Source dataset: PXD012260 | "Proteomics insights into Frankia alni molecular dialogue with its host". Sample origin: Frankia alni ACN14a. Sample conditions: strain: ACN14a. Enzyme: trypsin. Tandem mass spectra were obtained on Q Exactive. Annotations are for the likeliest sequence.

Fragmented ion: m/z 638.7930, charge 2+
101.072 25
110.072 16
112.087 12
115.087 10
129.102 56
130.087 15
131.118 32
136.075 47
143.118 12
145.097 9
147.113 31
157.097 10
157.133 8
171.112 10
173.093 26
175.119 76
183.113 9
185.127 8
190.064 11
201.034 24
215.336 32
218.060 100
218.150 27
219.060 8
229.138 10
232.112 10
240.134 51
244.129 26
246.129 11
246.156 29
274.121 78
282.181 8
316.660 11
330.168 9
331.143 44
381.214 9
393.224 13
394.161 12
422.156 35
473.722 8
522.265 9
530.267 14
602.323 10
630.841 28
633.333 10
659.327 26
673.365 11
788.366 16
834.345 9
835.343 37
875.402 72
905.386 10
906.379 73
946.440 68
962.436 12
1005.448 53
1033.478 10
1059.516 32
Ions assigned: 175.12 [y1] | 246.16 [y2] | 393.22 [y3] | 522.27 [y4] | 659.33 [y5] | 330.17 [y5^2+] | 788.37 [y6] | 875.40 [y7] | 946.44 [y8] | 473.72 [y8^2+] | 1059.52 [y9] | 530.27 [y9^2+] | 218.06 [b2] | 331.14 [b3] | 190.06 [a2] | 110.07 [immonium H] | 112.09 [immonium R-NH3]
Shortlist:
1. GC[Carbamidomethyl]LASEHEFAR [0.99]
Modified residues: carbamidomethylation on C2 | Monoisotopic mass: 1275.5666 Da | Share of listed intensity explained: 38% | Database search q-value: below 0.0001 | Precursor neutral mass: 1275.571 Da